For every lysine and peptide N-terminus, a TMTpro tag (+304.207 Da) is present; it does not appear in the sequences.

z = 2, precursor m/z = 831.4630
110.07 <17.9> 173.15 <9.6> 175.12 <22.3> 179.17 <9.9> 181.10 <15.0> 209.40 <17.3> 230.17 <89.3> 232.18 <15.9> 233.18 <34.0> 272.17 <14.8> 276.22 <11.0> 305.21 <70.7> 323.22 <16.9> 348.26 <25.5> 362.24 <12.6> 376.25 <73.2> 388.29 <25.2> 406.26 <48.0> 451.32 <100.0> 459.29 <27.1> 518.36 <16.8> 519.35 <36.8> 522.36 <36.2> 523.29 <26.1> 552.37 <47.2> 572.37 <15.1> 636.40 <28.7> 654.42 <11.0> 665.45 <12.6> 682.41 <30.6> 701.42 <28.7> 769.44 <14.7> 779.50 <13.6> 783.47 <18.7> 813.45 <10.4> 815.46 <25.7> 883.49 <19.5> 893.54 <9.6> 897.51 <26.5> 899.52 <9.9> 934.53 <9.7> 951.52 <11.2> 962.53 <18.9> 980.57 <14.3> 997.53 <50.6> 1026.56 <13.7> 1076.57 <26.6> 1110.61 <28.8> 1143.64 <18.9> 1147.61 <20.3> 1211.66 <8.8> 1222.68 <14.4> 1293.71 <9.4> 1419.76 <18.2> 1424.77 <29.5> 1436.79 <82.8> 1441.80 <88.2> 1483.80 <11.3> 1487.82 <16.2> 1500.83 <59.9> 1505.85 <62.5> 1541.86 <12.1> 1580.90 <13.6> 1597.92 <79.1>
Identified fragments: 451.32 is y(1), 376.25 is b(1), 305.21 is tag ion, 522.36 is y(2), 636.40 is y(3), 701.42 is b(4)-CH4SO, 459.29 is b(2)-CH4SO, 1076.57 is b(7)-CH4SO, 897.51 is y(5), 523.29 is b(2), 815.46 is b(5)-CH4SO, 348.26 is a(1), 1147.61 is b(8)-CH4SO, 962.53 is b(6)-CH4SO, 783.47 is y(4), 572.37 is b(3)-CH4SO, 1222.68 is y(8)-CH4SO, 1026.56 is y(6)
Proposed peptide: AM[Oxidation]IENFNAK [high]
Error: +0.6 ppm | Bond coverage: 8 of 8 | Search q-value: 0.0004 | Order not shown by the fragments: none

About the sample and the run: Organism: Homo sapiens. The proteins underwent trypsin digestion. The peptides were measured on Q Exactive HF-X. Fragments with a clear isotope pattern were recalculated as singly charged ions.